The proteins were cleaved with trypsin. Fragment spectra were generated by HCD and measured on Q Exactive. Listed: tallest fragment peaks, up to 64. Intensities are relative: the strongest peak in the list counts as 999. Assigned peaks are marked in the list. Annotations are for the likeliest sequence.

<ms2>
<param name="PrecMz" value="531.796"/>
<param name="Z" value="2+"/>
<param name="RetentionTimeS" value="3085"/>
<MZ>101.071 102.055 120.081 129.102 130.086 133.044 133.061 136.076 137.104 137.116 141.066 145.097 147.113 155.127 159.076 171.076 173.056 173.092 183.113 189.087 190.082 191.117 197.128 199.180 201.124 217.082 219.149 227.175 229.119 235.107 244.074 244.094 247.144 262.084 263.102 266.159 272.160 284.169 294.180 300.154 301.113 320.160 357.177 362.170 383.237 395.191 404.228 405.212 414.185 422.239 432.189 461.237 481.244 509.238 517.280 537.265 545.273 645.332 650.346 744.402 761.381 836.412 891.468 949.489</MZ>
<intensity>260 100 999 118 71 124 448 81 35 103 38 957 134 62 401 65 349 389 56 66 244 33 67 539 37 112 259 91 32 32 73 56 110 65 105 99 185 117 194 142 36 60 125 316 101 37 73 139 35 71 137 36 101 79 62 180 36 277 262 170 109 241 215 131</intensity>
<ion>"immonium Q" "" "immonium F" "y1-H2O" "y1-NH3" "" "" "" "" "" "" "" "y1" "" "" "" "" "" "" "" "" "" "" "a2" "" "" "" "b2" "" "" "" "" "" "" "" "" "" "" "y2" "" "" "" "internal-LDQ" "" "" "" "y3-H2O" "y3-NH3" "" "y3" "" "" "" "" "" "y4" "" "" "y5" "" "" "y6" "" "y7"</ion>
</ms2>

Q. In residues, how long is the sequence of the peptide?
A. Residue count: 8.

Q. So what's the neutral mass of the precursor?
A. The neutral mass is 1061.577 Da, from (m/z − 1.00728) × 2.

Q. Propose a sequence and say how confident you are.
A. {"ILE[Carbamidomethyl]LDQFK": "highly likely, 90%"}